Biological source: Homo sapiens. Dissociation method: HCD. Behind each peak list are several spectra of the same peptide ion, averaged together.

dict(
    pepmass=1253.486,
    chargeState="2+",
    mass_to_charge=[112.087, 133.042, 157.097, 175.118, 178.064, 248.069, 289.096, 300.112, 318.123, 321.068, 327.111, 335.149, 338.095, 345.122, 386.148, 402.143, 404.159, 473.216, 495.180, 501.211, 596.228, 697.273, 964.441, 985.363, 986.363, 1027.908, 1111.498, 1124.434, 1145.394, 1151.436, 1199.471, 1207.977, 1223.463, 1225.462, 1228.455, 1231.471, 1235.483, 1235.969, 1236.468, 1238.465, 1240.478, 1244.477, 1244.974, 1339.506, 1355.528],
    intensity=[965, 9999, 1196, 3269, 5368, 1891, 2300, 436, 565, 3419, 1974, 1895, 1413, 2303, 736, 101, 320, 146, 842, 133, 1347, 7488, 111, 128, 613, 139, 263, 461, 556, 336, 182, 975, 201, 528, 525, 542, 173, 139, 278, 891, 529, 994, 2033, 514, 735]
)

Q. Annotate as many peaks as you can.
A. 175.118 y1 +R | 335.149 y2 +C[+57.0215] | 495.180 y3 +C[+57.0215] | 596.228 y4 +T | 697.273 y5 +T | 985.363 y7 +C[+57.0215]Q | 1145.394 y8 +C[+57.0215] | 1355.528 y10 +PL | 345.122 b3 +PSC[+57.0215] | 402.143 b4 +G | 501.211 b5 +V | 1151.436 b10 | 318.123 y2-NH3 | 327.111 b3-H2O | 1231.471 b11-NH3 | 157.097 a2 | 473.216 a5 | 1244.477 prec-H2O(2+) | 1244.974 prec-NH3(2+) | 248.069 internal SC[+57.0215] | 289.096 internal C[+57.0215]Q | 321.068 internal C[+57.0215]C[+57.0215] | 404.159 internal SC[+57.0215]GV | 112.087 immonium R-NH3 | 133.042 immonium C(cam)

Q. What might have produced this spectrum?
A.
1) PSC[+57.0215]GVSSC[+57.0215]C[+57.0215]RPLC[+57.0215]C[+57.0215]QTTC[+57.0215]C[+57.0215]R (99%)

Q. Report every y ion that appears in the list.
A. y1, y2, y3, y4, y5, y7, y8 and y10.

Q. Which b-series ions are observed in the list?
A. b3, b4, b5 and b10.

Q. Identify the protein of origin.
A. Keratin-associated protein 4-1 (KRTAP4-1, Q9BYQ7), residues 114 to 133.

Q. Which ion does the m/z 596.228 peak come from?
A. m/z 596.228 = y4; the last 4 residues (TCCR), charge 1+.